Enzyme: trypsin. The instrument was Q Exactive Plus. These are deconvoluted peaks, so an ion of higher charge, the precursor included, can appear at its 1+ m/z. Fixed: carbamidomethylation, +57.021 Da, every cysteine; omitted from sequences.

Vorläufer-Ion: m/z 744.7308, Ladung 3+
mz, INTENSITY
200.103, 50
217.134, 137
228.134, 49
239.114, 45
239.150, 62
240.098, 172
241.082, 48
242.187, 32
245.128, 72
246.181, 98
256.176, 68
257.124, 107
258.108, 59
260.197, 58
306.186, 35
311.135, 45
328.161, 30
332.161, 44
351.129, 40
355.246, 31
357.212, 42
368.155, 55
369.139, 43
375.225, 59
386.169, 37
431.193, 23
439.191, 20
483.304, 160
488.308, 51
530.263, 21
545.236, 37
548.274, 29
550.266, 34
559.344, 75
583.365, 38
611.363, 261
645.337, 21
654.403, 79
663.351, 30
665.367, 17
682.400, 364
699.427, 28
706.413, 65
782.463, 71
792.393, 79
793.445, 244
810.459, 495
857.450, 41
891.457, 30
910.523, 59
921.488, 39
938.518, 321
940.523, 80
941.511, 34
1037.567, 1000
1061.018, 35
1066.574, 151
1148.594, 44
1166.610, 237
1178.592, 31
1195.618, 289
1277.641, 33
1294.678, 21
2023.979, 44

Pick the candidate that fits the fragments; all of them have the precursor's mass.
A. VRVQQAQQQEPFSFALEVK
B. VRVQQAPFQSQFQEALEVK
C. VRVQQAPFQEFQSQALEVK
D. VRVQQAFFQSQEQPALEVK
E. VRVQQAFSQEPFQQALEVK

VRVQQAQQQEPFSFALEVK, candidate A.

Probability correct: 99%
Peak annotations: internal QA 200.103; internal PF-CO 217.134; internal VQ 228.134; b2-NH3 239.150; internal QE-H2O 240.098; internal PF 245.128; y2 246.181; b2 256.176; internal QQ 257.124; internal QE 258.108; b5²⁺ 306.186; internal QQA 328.161; internal PFS 332.161; b3 355.246; y3-H2O 357.212; internal QQE-H2O 368.155; y3 375.225; internal QQE 386.169; b4 483.304; y4 488.308; internal PFSFA 550.266; y5 559.344; a5 583.365; b5 611.363; a6 654.403; internal PFSFAL 663.351; b6-NH3 665.367; b6 682.400; y6 706.413; a7 782.463; y7 793.445; b7 810.459; a8 910.523; b8-NH3 921.488; b8 938.518; y8 940.523; y9 1037.567; b9 1066.574; y10-H2O 1148.594; y10 1166.610; b10-NH3 1178.592; b10 1195.618; y11-NH3 1277.641; y11 1294.678